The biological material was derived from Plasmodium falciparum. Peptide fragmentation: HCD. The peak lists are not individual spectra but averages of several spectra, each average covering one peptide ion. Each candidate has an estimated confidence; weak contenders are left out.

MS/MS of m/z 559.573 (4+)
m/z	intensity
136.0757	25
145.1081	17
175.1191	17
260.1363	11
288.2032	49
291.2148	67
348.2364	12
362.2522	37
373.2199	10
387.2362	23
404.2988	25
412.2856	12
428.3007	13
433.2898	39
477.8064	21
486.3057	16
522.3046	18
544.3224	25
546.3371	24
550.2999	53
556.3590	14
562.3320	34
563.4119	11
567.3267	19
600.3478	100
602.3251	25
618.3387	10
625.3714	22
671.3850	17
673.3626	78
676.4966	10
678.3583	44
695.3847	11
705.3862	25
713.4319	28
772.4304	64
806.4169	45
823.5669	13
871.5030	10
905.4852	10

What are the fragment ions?
y(1) (291.2148), y(2) (563.4119), y(3) (676.4966), y(4) (823.5669), y(4)(2+) (412.2856), y(5)(2+) (477.8064), y(6)(2+) (546.3371), y(8)(2+) (625.3714), y(9)(2+) (705.3862), b(1) (260.1363), b(2) (373.2199), b(3) (486.3057), b(4) (600.3478), b(5) (713.4319), intact tag (145.1081)

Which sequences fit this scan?
[+144.1021]-DLINILC[+57.0215]GTHMFLK[+144.1021]K[+144.1021]
Certainty: very strong, 99%
Could also be: none

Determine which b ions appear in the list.
b1, b2, b3, b4 and b5.

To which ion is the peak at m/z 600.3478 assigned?
Ion: b(4). m/z: 600.3478. Corresponds to the first 4 residues (DLIN), charge 1+.

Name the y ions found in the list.
y1, y2, y3, y4, y5, y6, y8 and y9.